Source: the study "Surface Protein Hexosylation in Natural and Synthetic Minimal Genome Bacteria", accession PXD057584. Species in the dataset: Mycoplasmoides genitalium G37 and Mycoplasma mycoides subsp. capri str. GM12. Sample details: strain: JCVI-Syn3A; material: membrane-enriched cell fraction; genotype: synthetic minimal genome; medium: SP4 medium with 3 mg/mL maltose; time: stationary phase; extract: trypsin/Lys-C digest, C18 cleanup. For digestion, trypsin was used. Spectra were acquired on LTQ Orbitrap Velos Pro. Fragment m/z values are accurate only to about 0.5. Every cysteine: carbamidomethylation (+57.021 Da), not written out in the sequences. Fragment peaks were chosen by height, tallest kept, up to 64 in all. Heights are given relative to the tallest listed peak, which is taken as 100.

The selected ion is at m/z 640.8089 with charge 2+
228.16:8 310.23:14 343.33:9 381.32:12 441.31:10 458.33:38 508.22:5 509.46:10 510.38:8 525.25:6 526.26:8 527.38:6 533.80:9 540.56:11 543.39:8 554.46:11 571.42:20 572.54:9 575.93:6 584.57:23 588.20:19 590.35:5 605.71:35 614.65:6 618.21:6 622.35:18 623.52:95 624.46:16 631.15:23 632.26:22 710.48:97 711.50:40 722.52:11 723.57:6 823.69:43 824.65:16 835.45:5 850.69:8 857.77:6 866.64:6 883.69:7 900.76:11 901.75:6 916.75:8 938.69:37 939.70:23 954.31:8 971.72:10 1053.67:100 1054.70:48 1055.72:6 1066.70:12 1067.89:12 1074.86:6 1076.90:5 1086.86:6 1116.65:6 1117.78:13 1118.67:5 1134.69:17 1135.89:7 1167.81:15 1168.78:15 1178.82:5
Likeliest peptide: INDDLSNQAYK
Confidence: 99%
Formula: C54H85N15O21; Calculated monoisotopic mass: 1279.6044 Da; Explained intensity: 68%; Backbone bonds with an ion: 10 of 10; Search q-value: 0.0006; Source protein: Glucose-6-phosphate isomerase (pgi, Q6MTA3); Position in protein: 229-239; Cleavage: one end was not made by the enzyme
What each peak is:
- 310.23: y2
- 381.32: y3
- 509.46: y4
- 623.52: y5
- 710.48: y6
- 823.69: y7
- 938.69: y8
- 1053.67: y9
- 1167.81: y10
- 584.57: y10++
- 228.16: b2
- 343.33: b3
- 458.33: b4
- 571.42: b5
- 971.72: b9
- 1134.69: b10
- 441.31: b4-NH3
- 554.46: b5-NH3
- 883.69: b8-NH3
- 1116.65: b10-H2O
- 543.39: a5
- 572.54: b5 M+1
- 624.46: y5 M+1
- 711.50: y6 M+1
- 824.65: y7 M+1
- 939.70: y8 M+1
- 1054.70: y9 M+1
- 1135.89: b10 M+1